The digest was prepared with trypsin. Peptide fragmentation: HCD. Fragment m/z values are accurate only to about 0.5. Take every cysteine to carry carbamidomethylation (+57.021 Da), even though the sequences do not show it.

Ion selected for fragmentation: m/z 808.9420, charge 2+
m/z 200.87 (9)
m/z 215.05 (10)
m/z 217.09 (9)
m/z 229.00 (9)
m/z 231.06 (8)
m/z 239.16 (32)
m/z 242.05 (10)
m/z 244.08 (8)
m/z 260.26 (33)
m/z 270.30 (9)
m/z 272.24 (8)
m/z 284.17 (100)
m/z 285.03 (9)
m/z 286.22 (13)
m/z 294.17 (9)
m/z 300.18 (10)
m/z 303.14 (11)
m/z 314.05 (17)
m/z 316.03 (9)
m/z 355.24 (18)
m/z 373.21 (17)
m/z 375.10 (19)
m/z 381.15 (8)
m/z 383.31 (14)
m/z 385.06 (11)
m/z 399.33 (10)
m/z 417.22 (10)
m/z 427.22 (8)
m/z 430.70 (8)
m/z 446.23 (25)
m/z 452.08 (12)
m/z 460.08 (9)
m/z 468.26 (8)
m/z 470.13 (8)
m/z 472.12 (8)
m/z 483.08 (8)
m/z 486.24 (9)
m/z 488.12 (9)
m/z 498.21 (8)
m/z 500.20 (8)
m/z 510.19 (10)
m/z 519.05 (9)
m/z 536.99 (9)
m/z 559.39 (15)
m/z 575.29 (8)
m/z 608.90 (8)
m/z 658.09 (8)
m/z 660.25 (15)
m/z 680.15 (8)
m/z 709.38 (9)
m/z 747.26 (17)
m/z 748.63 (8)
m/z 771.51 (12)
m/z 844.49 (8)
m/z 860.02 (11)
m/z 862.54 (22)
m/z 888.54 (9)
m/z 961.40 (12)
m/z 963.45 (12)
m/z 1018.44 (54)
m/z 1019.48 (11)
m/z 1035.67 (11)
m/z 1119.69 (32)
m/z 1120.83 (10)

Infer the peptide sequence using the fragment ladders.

Precursor m/z 808.9420, charge 2+, neutral mass 1615.869 Da.

Beginning at water plus a proton (19.018), read the y ions from the C-terminus:
y2 260.26: +241.24 = a gap (could be K/Q + L/I, in either order)
y3 375.10: +114.84 = D
y4 446.23: +71.13 = A
y5 559.39: +113.16 = L/I
y6 660.25: +100.86 = T
y7 747.26: +87.01 = S
y8 862.54: +115.28 = D
y9 961.40: +98.86 = V
y10 1018.44: +57.04 = G
y11 1119.69: +101.25 = T
End of the y ladder to MH+: 497.19 = a gap, not read here

b ladder, starting at 1.007 for a proton, read from the N-terminus:
b(n) 284.17: +283.16 = a gap (could be P + W, in either order)
b(n) 383.31: +99.14 = V
b(n) 498.21: +114.90 = D

Result: [283.16 Da]VDTGVDSTLAD[241.24 Da], incomplete where a mass is shown. Any L could be I.

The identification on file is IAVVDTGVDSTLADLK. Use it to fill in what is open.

The gap of 283.16 is IAV, calculated 283.190.
The gap of 241.24 is LK, calculated 241.179.
The whole peptide comes to 1615.867 Da, against 1615.869 measured.

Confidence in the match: very strong, 99%
Peak identities: y2 (260.26), b3 (284.17), a4 (355.24), y3 (375.10), b4 (383.31), y4 (446.23), b5 (498.21), y5 (559.39), y6 (660.25), y7 (747.26), y8-18 (844.49), y8 (862.54), y9 (961.40), y10 (1018.44), y10 M+1 (1019.48), y11 (1119.69), y11 M+1 (1120.83)